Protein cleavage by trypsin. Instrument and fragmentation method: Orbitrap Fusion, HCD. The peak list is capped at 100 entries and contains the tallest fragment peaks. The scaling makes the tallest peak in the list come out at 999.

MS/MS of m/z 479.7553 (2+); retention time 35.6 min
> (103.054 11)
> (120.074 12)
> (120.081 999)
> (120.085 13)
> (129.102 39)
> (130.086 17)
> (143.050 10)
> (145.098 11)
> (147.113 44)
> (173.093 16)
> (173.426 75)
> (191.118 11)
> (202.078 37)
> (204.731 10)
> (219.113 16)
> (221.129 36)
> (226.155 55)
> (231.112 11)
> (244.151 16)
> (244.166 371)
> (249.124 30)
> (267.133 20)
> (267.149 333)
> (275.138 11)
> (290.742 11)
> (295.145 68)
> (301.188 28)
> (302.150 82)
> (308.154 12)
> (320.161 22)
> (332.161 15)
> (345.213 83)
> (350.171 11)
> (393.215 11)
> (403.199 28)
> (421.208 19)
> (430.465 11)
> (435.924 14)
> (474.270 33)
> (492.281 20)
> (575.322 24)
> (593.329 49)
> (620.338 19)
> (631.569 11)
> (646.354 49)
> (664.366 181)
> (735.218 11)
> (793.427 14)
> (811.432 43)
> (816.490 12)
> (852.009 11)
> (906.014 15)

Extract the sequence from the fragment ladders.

The neutral mass calculated from the precursor m/z 479.7553 and charge 2+ is 957.496 Da.

y ladder from the C-terminus, baseline water + proton = 19.018:
y1 147.113: +128.095 = K
y2 244.166: +97.053 = P
y3 345.213: +101.047 = T
y4 492.281: +147.068 = F
y5 593.329: +101.048 = T
y6 664.366: +71.037 = A
y7 811.432: +147.066 = F
Remaining mass between the last y ion and MH+: 147.07 = F

Peptide match FFATFTPK; calc. mass 957.496 Da.

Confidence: almost certain
Explained peaks:
147.11  y1 +K
244.17  y2 +P
345.21  y3 +T
492.28  y4 +F
593.33  y5 +T
664.37  y6 +A
811.43  y7 +F
295.15  b2 +FF
129.10  y1-H2O
130.09  y1-NH3
226.16  y2-H2O
474.27  y4-H2O
575.32  y5-H2O
646.35  y6-H2O
793.43  y7-H2O
267.15  a2
145.10  int(AT-CO)
173.09  int(AT)
191.12  int(FA-CO)
219.11  int(FA)
221.13  int(TF-CO)
231.11  int(TF-H2O)
249.12  int(TF)
302.15  int(FAT-H2O)
320.16  int(FAT)
332.16  int(TFT-H2O)
350.17  int(TFT)
421.21  int(ATFT)
120.08  imm. F